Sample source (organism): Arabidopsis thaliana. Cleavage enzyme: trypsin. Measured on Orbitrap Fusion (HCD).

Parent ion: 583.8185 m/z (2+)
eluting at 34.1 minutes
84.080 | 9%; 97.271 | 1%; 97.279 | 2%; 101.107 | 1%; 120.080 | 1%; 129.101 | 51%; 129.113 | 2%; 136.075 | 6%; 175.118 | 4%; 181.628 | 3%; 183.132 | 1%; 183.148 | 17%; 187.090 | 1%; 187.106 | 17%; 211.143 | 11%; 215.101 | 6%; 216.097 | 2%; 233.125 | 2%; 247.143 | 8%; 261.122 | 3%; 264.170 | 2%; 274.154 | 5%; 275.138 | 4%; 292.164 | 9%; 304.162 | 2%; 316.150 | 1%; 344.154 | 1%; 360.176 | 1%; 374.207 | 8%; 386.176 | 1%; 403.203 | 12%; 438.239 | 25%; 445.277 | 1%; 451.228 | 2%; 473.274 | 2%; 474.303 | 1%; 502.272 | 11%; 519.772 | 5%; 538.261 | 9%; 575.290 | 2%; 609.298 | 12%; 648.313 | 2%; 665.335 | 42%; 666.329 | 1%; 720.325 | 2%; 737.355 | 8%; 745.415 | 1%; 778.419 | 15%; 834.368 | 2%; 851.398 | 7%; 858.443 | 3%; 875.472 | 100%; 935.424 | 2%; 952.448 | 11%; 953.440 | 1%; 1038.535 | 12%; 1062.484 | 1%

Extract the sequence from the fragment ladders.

Converting the precursor at m/z 583.8185 (2+) to neutral mass gives 1165.622 Da.

y series, read from the C-terminus, beginning at water plus a proton (19.018):
y1 175.118: +156.100 = R
y? 403.203: +228.085 = a gap, perhaps M + P, or N + N
y? 502.272: +99.069 = V
y? 665.335: +163.063 = Y
y? 778.419: +113.084 = L/I
y? 875.472: +97.053 = P
y? 1038.535: +163.063 = Y
What remains between the final y ion and the whole peptide (MH+)? 128.09 = K

Together the steps give KYPLYV<gap 228.085>R, with each open stretch written as its mass. Any L could be I.

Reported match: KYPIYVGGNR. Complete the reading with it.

GGN weighs 228.086, for the gap of 228.085.
Its calculated mass is 1165.624 Da, and the precursor gives 1165.622.

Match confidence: 99%
Fragment ions: 875.472: y(8); 665.335: y(6); 438.239: y(8)++; 183.148: internal PI-CO; 778.419: y(7); 403.203: y(4); 1038.535: y(9); 502.272: y(5); 211.143: internal PI; 84.080: K-NH3 immonium; 292.164: b(2); 374.207: b(6)-NH3++; 136.075: Y immonium; 519.772: y(9)++; 274.154: b(2)-H2O; 175.118: y(1); 275.138: b(2)-NH3; 858.443: y(8)-NH3; 261.122: internal YP; 264.170: a(2); 129.113: R immonium; 648.313: y(6)-NH3; 473.274: internal PIYV; 101.107: a(1); 386.176: y(4)-NH3